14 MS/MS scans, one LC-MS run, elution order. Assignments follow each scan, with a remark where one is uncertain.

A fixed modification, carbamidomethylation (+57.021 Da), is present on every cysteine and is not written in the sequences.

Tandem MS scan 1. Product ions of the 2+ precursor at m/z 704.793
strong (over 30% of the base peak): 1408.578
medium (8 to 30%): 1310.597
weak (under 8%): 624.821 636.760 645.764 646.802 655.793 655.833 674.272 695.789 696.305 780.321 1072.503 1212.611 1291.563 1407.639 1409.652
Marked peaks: y11-H3PO4 (1072.503); b8-H3PO4 (780.321); b12-NH3^2 (636.760); precursor-H2O^2 (695.789); precursor (1408.578)
Best match: HTNPSSSS[Phospho]PGTRT
Posterior probability: 0.25
Close rivals: HTNPSSS[Phospho]SPGTRT (prob. 0.10); HTNPSS[Phospho]SSPGTRT (prob. 0.10); HTNPS[Phospho]SSSPGTRT (prob. 0.05); another sequence or form (prob. 0.50)

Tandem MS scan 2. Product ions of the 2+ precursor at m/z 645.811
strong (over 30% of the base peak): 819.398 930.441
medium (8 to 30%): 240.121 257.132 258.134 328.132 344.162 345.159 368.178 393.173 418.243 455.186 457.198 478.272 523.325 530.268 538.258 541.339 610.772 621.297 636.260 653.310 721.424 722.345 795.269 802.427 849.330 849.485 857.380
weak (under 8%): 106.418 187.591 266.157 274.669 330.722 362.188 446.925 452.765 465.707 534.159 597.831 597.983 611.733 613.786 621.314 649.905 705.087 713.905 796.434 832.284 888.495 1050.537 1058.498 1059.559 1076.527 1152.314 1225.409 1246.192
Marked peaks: y5 (621.297); y6 +T (722.345); y7 +P (819.398); y9^2 +QQ (538.258); y5-H3PO4 (523.325); y7-H3PO4 (721.424); y8-H3PO4 (849.485); b4-NH3 (455.186)
Best match: SQQQPTPVT[Phospho]PK
Posterior probability: 0.98
Close rivals: none found
Calculated mass: 1289.6017 Da
Cleavages seen: 4 of 10
Organism: Homo sapiens

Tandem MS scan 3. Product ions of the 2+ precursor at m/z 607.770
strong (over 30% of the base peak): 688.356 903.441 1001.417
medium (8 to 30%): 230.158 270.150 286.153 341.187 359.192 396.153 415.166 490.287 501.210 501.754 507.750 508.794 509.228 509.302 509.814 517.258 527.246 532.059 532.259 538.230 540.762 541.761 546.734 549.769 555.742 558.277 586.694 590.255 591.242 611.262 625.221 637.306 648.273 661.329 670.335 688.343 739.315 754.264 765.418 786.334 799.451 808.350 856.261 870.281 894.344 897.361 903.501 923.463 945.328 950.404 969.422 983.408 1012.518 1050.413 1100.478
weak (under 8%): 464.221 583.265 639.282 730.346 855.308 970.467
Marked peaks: y4 (490.287); y6 +ES[Phospho] (786.334); y8 +SQ (1001.417); y8^2 (501.210); y9 +V (1100.478); y3-H2O (359.192); y5-H2O (639.282); y6-H3PO4 (688.356); y7-NH3 (897.361); y8-H3PO4 (903.441); y8-H2O (983.408); y9-H3PO4^2 (501.754); b9-H3PO4 (970.467); b9-H2O (1050.413)
Best match: NVSQES[Phospho]LETK
Posterior probability: 0.85
Close rivals: NVSQESLET[Phospho]K (prob. 0.15)
Calculated mass: 1213.5228 Da
Cleavages seen: 4 of 9
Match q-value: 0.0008
Organism: Homo sapiens

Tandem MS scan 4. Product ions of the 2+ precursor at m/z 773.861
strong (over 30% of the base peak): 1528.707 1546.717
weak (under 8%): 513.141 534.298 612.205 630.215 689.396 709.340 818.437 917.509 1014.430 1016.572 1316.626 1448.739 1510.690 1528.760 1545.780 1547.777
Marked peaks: y6 (689.396); y7 +E (818.437); y8 +V (917.509); y9 +V (1016.572); y11 +GY[Phospho] (1316.626); y12^2 +T (709.340); b5 (630.215); b8 +VER (1014.430); b4-H2O (513.141); b5-H2O (612.205); precursor (1546.717)
Best match: ETGY[Phospho]VVERPSTTK
Posterior probability: 0.90
Close rivals: none found
Calculated mass: 1545.7076 Da
Cleavages seen: 7 of 12
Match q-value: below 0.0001
Organism: Homo sapiens

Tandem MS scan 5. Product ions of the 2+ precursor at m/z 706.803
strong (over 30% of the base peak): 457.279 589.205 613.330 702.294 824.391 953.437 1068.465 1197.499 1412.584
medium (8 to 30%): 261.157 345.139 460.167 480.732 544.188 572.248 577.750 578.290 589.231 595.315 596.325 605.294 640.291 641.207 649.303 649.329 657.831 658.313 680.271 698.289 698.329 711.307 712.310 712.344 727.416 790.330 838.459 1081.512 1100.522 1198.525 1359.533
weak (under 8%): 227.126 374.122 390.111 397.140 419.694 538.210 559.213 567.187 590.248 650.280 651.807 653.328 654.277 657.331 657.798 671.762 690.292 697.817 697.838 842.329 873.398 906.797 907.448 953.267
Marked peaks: y2 +NK (261.157); y4 +PV (457.279); y6 +SS[Phospho] (711.307); y7 +I (824.391); y8 +E (953.437); y9 +D (1068.465); y10 +E (1197.499); b3 +SQE (345.139); b4 +D (460.167); b5 +E (589.205); b6 +I (702.294); y6-H3PO4 (613.330); y10-H2O^2 (590.248); y11-H2O^2 (654.277); precursor-NH3^2 (698.289); EDE internal (374.122)
Best match: SQEDEISS[Phospho]PVNK
Posterior probability: 0.90
Close rivals: SQEDEIS[Phospho]SPVNK (prob. 0.10)
Calculated mass: 1411.5868 Da
Cleavages seen: 7 of 11
Organism: Homo sapiens

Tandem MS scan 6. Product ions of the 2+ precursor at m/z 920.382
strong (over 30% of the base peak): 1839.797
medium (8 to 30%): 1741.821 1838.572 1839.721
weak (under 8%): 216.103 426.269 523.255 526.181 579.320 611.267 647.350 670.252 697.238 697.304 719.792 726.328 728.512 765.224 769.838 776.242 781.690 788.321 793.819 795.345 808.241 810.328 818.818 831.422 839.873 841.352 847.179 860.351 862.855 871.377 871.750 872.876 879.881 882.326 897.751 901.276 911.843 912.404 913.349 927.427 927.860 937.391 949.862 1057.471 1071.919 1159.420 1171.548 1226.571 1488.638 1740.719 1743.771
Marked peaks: y6 (670.252); y8 +EN (913.349); b5 (426.269); b9 (927.427)
Best match: LAAVAQDEEENPSRS[Phospho]SG
Posterior probability: 0.25
Close rivals: LAAVAQDEEENPSRSS[Phospho]G (prob. 0.20); LAAVAQDEEENPS[Phospho]RSSG (prob. 0.15); another sequence or form (prob. 0.40)

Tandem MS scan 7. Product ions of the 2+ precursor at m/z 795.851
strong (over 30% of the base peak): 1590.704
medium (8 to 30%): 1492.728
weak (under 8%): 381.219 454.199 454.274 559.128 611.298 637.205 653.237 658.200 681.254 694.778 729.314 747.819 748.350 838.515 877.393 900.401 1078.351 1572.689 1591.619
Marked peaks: y7 (838.515); y10^2 +SES[Phospho] (611.298); b9 (1078.351); y8-H3PO4^2 (454.274); precursor (1590.704)
Best match: [Gln->pyro-Glu]-QEESES[Phospho]PVERPLK
Posterior probability: 0.90
Close rivals: none found
Calculated mass: 1589.6974 Da
Cleavages seen: 3 of 12
Organism: Homo sapiens

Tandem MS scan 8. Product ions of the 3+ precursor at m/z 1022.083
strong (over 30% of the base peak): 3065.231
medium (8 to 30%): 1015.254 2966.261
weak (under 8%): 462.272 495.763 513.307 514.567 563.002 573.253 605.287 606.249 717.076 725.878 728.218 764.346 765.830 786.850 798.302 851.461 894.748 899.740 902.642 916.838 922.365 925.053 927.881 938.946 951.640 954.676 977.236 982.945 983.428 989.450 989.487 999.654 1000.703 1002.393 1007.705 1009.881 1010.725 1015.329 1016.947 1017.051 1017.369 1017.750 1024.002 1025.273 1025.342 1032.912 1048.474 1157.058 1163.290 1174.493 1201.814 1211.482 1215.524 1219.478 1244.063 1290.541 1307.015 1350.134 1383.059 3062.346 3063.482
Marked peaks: y4 (462.272); y12 (1211.482); y12^2 (606.249); y18^2 (916.838); b11 (1048.474); b17^2 (786.850); b22^2 (1032.912)
Best match: HAGSPPGSVEEPSPGGENS[Phospho]PGGGGS[Phospho]PCLSSR
Posterior probability: 0.55
Close rivals: another sequence or form (prob. 0.45)

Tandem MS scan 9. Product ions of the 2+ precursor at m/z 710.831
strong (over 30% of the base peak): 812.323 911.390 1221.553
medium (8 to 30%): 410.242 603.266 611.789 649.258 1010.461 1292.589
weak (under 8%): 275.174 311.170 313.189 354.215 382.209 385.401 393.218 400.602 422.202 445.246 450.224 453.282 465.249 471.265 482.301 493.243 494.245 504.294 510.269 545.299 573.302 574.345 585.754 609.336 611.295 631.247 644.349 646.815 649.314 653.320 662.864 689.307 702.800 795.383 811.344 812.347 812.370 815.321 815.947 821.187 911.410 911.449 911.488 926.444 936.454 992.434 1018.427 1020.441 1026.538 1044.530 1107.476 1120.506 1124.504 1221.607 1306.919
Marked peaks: y5 (649.258); y6 +Y (812.323); y7 +V (911.390); y8 +V (1010.461); y9 +N (1124.504); y10 +P (1221.553); y11 +A (1292.589); b6 (510.269); b7 +V (609.336); y5-H2O (631.247); y9-NH3 (1107.476); b6-NH3 (493.243); PNV internal (311.170); NVV internal (313.189); APNV internal (382.209); PNVV internal (410.242); PNVVY internal (573.302)
Best match: GAAPNVVYTY[Phospho]TGK
Posterior probability: 0.98
Close rivals: none found
Calculated mass: 1419.6435 Da
Cleavages seen: 7 of 12
Organism: Homo sapiens

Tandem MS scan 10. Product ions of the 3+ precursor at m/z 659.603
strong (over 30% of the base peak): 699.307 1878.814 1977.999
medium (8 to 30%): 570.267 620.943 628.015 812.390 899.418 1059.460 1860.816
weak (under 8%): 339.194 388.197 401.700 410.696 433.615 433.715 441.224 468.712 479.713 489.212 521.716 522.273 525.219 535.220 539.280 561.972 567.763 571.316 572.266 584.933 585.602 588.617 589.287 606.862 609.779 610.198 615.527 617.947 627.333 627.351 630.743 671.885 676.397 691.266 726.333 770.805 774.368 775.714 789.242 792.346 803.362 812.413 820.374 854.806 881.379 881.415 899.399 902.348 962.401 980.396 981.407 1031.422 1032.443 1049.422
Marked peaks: y3 +EHR (441.224); y4 +E (570.267); y5 +E (699.307); y6 +I (812.390); y7 +S (899.418); y8 +C (1059.460); y12^2 (770.805); y7-H2O (881.415); y8-NH3^2 (521.716); y14-NH3^2 (902.348); b7-H3PO4 (820.374); b7-H3PO4^2 (410.696); b8-H3PO4 (980.396); b10-H2O^2 (630.743); b8-H3PO4+i (981.407)
Best match: RLS[Phospho]NS[Phospho]SLCSIEEEHR
Posterior probability: 0.45
Close rivals: RLS[Phospho]NSS[Phospho]LCSIEEEHR (prob. 0.40); RLSNS[Phospho]S[Phospho]LCSIEEEHR (prob. 0.15)
Organism: Homo sapiens

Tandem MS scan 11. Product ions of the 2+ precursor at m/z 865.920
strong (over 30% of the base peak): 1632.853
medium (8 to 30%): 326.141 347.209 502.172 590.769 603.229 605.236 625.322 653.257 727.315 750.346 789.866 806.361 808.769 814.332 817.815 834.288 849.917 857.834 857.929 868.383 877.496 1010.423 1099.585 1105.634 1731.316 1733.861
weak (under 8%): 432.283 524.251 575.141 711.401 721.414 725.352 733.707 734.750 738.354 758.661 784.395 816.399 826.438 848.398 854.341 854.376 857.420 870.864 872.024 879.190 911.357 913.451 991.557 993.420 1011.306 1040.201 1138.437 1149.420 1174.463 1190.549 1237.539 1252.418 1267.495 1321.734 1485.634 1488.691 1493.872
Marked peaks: y4 (432.283); y7 +STT (721.414); y9 +GV (877.496); y10 +N (991.557); b7 (854.341); b8 +G (911.357); b9 +V (1010.423); b14 (1485.634); b9-NH3 (993.420); precursor-NH3^2 (857.420)
Best match: RSSS[Phospho]ELNGVSTTSVVK
Posterior probability: 0.40
Close rivals: RSS[Phospho]SELNGVSTTSVVK (prob. 0.25); RS[Phospho]SSELNGVSTTSVVK (prob. 0.25)
Organism: Homo sapiens

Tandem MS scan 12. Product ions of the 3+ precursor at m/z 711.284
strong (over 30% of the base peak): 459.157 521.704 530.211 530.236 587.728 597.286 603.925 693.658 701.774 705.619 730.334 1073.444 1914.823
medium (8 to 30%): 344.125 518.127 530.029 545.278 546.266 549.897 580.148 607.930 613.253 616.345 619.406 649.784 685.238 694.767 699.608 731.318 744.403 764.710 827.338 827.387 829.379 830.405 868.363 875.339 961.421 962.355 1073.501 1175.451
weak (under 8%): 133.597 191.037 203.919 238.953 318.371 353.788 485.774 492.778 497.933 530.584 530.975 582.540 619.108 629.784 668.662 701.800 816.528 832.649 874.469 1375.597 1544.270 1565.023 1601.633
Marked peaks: y5 (545.278); y7 +SY[Phospho] (875.339); y8 +S (962.355); y9^2 +P (530.211); y10^2 +D (587.728); y12^2 +PM (701.774); b6 (730.334); b7 +P (827.387); b9 +MD (1073.444); y9-NH3^2 (521.704); b5-H2O (597.286); precursor-NH3^3 (705.619); DPMD internal (459.157)
Best match: KDEELDPMDPSSY[Phospho]SDAPR
Posterior probability: 0.90
Close rivals: none found
Calculated mass: 2130.8453 Da
Cleavages seen: 7 of 17
Organism: Homo sapiens

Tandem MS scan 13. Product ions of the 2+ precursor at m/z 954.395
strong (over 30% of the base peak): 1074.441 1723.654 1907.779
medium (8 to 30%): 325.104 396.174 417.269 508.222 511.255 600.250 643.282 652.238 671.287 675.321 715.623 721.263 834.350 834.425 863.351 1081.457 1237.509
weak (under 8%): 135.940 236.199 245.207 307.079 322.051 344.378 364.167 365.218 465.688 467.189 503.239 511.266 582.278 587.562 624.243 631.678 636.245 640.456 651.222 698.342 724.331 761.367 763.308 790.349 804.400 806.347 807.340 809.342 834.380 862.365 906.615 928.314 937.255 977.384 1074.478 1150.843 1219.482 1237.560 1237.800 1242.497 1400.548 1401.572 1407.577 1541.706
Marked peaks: y6 (862.365); y7 +D (977.384); y8 +P (1074.441); y9 +Y (1237.509); y10 +Y (1400.548); y12 +YC (1723.654); b4 (508.222); b5 +Y (671.287); b6 +Y (834.350); y9-H2O (1219.482); precursor (1907.779); LYCY internal (600.250)
Best match: ALYCYYPDTEEIY[Phospho]K
Posterior probability: 0.90
Close rivals: none found
Calculated mass: 1906.7736 Da
Cleavages seen: 6 of 13
Organism: Homo sapiens

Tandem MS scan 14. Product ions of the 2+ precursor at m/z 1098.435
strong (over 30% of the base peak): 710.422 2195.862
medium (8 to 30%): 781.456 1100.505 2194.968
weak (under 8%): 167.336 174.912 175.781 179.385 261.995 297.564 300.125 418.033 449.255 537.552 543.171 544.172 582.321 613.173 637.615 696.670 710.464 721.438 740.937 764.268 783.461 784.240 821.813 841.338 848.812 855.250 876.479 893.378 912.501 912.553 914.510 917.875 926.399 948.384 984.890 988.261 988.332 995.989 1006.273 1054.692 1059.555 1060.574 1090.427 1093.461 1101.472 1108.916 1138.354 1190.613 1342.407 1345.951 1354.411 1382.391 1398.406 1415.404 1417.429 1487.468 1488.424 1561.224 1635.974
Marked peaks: y8 (710.422); y9 +A (781.456); y10 +M (912.501); y11 +F (1059.555); y12 +M (1190.613); y17^2 (926.399); b8 (1006.273); b11 +MFM (1415.404); y17-NH3^2 (917.875); b5-H2O (543.171); b8-H2O (988.261); b11-NH3 (1398.406); precursor (2195.862)
Best match: DNDSESDY[Phospho]MFMAPGAGAIPK
Posterior probability: 0.85
Close rivals: another sequence or form (prob. 0.15)
Calculated mass: 2194.8588 Da
Cleavages seen: 6 of 19
Organism: Homo sapiens

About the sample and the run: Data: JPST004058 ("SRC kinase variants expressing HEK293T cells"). Biological source: Homo sapiens. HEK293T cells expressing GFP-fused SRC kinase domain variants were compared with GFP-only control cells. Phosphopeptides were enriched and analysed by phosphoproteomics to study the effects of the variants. Lysate digested with EasyPep Mini kit; phosphopeptides enriched with High-Select TiO2 kit; LC-MS/MS. Conditions of this sample: strain: HEK293T; material: cell lysate; extract: TiO2 phosphopeptide enrichment. Digestion: trypsin.